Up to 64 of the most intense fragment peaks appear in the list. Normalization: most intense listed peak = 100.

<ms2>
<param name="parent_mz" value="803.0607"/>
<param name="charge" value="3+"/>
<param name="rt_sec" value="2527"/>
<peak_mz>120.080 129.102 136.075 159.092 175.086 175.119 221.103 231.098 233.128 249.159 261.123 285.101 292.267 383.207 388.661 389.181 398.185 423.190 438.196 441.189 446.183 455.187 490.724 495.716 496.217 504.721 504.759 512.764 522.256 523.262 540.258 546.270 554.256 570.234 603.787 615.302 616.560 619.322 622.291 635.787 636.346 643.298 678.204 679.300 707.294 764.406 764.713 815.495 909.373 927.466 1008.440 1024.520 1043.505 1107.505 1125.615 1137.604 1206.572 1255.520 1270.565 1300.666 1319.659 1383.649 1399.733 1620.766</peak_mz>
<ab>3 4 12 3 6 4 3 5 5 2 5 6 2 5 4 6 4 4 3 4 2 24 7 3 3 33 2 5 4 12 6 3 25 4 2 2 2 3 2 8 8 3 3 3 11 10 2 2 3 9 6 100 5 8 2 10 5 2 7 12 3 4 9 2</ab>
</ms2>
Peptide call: M(+15.99)HIGDHW(+15.99)VVYIPYQLGYGAR (0.85)
PTMs: oxidation on M1 and oxidation on W7
Formula: C112H159N29O29S
Share of listed intensity explained: 82%
Cleavages seen: 14 of 19
Precursor neutral mass: 2406.160 Da
Residues the ladder does not order: M1-H2, G4-D5, G16-A19
Peak identities:
136.075 immonium Y
159.092 immonium W
175.119 y1
221.103 b2-CH4SO
233.128 int. PY-CO
261.123 int. PY
285.101 b2
389.181 int. PYQ
398.185 b3
446.183 b7-H2O²⁺
455.187 b7²⁺
495.716 b8-H2O²⁺
496.217 b8-H2O²⁺ M+1
504.721 b8²⁺
512.764 y9²⁺
523.262 y5
554.256 b9²⁺
570.234 b5
619.322 y6-NH3
635.787 b10²⁺
636.346 y6
643.298 b6-CH4SO
679.300 a6
707.294 b6
764.406 y7
909.373 b7
927.466 y8
1008.440 b8
1024.520 y9
1043.505 b9-CH4SO
1107.505 b9
1137.604 y10
1206.572 b10-CH4SO
1270.565 b10
1300.666 y11
1319.659 b11-CH4SO
1383.649 b11
1399.733 y12

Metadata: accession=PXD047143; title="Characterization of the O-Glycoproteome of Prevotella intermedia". Taxon: Prevotella intermedia ATCC 25611 = DSM 20706. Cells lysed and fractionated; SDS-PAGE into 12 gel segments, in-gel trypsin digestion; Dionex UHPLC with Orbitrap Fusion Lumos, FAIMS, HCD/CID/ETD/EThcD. Experimental condition: strain: ATCC 25611. The digest was prepared with trypsin. The measurements were made on Orbitrap Fusion Lumos.